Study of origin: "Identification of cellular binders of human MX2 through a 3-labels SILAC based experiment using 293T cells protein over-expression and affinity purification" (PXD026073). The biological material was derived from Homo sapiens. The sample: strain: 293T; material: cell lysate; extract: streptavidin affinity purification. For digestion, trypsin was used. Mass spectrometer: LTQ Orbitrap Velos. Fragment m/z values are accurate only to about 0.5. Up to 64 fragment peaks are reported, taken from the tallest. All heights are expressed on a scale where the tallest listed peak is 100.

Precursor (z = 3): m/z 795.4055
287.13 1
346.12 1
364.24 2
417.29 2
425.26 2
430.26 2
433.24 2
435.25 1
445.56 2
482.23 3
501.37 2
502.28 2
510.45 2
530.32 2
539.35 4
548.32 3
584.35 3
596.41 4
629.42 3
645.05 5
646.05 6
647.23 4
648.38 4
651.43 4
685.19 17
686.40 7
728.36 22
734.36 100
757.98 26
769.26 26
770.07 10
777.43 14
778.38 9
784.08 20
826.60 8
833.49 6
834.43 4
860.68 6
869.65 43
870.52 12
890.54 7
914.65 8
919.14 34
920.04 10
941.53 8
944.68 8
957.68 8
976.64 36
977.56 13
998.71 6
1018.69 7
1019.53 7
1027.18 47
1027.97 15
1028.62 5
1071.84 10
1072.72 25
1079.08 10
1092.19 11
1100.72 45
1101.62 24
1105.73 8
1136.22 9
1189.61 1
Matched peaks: 425.26 [y3], 433.24 [b4], 510.45 [y7²⁺], 539.35 [y4], 548.32 [b5], 629.42 [b6-H2O], 648.38 [y9²⁺], 651.43 [y15³⁺], 685.19 [y16³⁺], 728.36 [y17-H2O³⁺ or y17-NH3³⁺], 734.36 [b7], 757.98 [y18³⁺], 769.26 [y11²⁺], 833.49 [y6], 834.43 [y6 isotope], 869.65 [y13²⁺], 919.14 [y14²⁺], 976.64 [y15²⁺], 1027.18 [y16²⁺], 1100.72 [y17²⁺], 1105.73 [b18²⁺], 1136.22 [y18²⁺]
Leading candidate: LAFTDVSIKNFEE[Carbamidomethyl]FFNLHR
Assignment confidence: weak
Other contenders: LAFTDVSIKNFEEFFNLH[Carbamidomethyl]R - very weak; LAFTDVSIKNFE[Carbamidomethyl]EFFNLHR - very weak
These differ only in where the modification sits.